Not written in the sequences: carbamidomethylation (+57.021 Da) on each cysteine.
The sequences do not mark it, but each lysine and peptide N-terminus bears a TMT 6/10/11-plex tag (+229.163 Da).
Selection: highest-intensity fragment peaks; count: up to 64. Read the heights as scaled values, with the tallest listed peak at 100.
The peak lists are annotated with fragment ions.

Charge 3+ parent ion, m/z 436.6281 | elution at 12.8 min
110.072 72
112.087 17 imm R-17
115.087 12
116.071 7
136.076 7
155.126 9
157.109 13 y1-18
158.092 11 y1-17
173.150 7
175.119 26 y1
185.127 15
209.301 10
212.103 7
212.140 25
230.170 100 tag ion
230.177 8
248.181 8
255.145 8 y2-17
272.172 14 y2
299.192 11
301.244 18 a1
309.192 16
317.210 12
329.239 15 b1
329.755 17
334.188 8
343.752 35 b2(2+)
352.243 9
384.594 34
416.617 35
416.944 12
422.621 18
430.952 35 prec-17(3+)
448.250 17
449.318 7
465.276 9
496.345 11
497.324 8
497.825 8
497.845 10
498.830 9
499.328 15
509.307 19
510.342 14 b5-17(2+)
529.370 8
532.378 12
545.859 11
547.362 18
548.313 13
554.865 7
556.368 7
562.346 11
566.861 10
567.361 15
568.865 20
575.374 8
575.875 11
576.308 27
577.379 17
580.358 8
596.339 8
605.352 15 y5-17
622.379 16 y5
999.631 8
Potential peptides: {"VKPPRPR": 0.90}
Mods: only the fixed ones
Chemical formula: C54[13C]8H108N16[15N]2O12
Precursor mass error: +1.6 ppm
Explained intensity: 33%
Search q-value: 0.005
Protein match: Band 4.1-like protein 1 (EPB41L1, Q9H4G0)
Residues: 568-574
Taxon: Homo sapiens
Neutral mass: 1306.862 Da
Stretches of unproven order: P3-R5

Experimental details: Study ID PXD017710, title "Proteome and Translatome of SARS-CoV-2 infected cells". The sample derives from Homo sapiens. The peptides result from digestion with trypsin. MS2 spectra: HCD, acquired on Q Exactive HF.